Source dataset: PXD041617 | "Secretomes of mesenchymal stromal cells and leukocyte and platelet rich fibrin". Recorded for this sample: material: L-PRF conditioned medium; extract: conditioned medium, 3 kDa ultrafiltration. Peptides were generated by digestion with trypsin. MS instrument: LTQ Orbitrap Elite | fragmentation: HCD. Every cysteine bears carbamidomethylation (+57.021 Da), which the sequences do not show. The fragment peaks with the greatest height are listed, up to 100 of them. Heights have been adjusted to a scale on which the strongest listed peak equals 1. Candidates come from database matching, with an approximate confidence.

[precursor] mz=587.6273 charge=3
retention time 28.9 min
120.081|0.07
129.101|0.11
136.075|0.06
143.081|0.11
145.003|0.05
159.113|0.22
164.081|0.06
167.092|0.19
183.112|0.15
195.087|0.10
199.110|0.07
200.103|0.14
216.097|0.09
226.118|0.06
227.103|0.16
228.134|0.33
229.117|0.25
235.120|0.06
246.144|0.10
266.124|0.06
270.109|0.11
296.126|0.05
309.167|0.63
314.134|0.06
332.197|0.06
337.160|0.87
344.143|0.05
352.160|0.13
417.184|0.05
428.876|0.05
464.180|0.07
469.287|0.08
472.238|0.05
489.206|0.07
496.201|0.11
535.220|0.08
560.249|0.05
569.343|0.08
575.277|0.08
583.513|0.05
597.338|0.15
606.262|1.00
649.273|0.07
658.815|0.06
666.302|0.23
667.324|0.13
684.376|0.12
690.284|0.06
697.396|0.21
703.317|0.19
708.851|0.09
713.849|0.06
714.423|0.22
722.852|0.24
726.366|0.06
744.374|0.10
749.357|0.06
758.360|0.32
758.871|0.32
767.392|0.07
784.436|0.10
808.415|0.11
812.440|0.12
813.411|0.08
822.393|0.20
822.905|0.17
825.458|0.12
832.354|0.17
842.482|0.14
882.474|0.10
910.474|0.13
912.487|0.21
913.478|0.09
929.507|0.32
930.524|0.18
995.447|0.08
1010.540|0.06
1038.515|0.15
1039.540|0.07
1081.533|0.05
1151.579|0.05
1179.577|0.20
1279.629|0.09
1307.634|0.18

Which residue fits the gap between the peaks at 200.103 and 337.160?
The distance between the peaks is 137.057, which fits the residue mass of histidine (H), 137.059.

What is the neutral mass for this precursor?
The calculation (m/z − 1.00728) × 3 returns 1759.860 Da.

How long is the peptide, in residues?
The peptide has 17 residues.

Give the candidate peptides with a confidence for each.
1) AAGHPGDPESQQRLAQV [99%]

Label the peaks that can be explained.
m/z 246.144: y2
m/z 714.423: y6
m/z 842.482: y7
m/z 929.507: y8
m/z 143.081: b2
m/z 200.103: b3
m/z 337.160: b4
m/z 606.262: b7
m/z 703.317: b8
m/z 352.160: b8++
m/z 832.354: b9
m/z 666.302: b13++
m/z 722.852: b14++
m/z 758.360: b15++
m/z 822.393: b16++
m/z 228.134: y2-H2O
m/z 229.117: y2-NH3
m/z 569.343: y5-NH3
m/z 697.396: y6-NH3
m/z 825.458: y7-NH3
m/z 912.487: y8-NH3
m/z 713.849: b14-H2O++
m/z 749.357: b15-H2O++
m/z 309.167: a4
m/z 167.092: int. GH-CO
m/z 195.087: int. GH
m/z 216.097: int. SQ
m/z 227.103: int. PE
m/z 235.120: int. HP
m/z 266.124: int. AGH
m/z 270.109: int. PGD
m/z 314.134: int. PES
m/z 469.287: int. QRLA
m/z 496.201: int. PGDPE

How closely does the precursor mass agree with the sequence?
Theory gives m/z 587.6273; the error is then -0.1 ppm.

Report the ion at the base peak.
It is b7 at m/z 606.262: the first 7 residues (AAGHPGD), charge 1+.

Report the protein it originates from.
Talin-1 (TLN1, Q9Y490), residues 1172 to 1188.